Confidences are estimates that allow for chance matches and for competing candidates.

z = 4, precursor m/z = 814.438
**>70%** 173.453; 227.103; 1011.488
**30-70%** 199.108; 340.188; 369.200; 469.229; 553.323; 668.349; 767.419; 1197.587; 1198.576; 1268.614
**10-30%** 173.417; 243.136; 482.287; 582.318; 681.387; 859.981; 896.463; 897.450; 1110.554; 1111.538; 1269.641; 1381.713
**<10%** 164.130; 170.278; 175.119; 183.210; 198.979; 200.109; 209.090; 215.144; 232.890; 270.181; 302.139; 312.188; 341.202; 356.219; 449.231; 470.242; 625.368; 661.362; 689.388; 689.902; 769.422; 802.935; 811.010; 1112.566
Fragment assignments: 175.12 (y1 +R), 369.20 (y3 +GH), 482.29 (y4 +I), 553.32 (y5 +A), 668.35 (y6 +D), 767.42 (y7 +V), 896.46 (y8 +E), 1011.49 (y9 +D), 1110.55 (y10 +V), 1197.59 (y11 +S), 1268.61 (y12 +A), 1381.71 (y13 +I), 227.10 (b2 +(+26.02)-EA), 340.19 (b3 +L), 469.23 (b4 +E), 582.32 (b5 +L), 681.39 (b6 +V), 802.94 (b14^2), 209.09 (b2-18), 199.11 (a2), 312.19 (a3), 243.14 (internal LE), 270.18 (internal IGV), 356.22 (internal LEL)
Top hit: (+26.02)-EALELVISHLTDKEIGVIASVDEVDAIGHR - 0.90
Theoretical neutral mass: 3253.7194 Da; Matched intensity: 70%; Bond coverage: 18 of 29; Precursor neutral mass: 3253.723 Da

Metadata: The material is from Fusobacterium nucleatum subsp. nucleatum ATCC 23726. Sample details: strain: ATCC 23726. Peptides were produced with trypsin as the protease. For these measurements the instrument was Orbitrap Fusion and fragmentation was done by HCD.